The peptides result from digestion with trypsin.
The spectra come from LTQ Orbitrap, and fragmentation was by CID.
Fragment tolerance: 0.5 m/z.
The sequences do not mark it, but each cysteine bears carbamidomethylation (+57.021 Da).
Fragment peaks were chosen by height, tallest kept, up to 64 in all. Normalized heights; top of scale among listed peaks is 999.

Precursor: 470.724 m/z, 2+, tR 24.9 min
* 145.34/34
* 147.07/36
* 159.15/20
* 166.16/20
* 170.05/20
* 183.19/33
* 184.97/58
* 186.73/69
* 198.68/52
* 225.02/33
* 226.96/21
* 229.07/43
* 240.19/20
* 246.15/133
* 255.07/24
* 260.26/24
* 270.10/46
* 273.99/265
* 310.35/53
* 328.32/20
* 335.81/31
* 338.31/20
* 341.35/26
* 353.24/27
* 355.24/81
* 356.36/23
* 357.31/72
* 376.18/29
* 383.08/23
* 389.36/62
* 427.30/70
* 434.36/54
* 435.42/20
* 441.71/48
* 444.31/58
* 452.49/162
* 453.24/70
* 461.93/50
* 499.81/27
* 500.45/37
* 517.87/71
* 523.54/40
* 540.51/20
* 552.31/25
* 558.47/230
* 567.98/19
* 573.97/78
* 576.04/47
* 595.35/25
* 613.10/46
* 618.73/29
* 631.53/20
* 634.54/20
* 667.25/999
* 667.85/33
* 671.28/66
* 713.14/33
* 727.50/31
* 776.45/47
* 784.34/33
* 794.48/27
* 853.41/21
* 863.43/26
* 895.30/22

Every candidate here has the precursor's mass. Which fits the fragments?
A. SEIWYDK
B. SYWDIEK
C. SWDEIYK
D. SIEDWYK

It's C: SWDEIYK.

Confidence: 99%
Peak labels: 147.07 [y1+] | 552.31 [y4+] | 667.25 [y5+] | 853.41 [y6+] | 273.99 [b2+] | 613.10 [b5-H2O+] | 246.15 [a2+] | 159.15 [W immonium]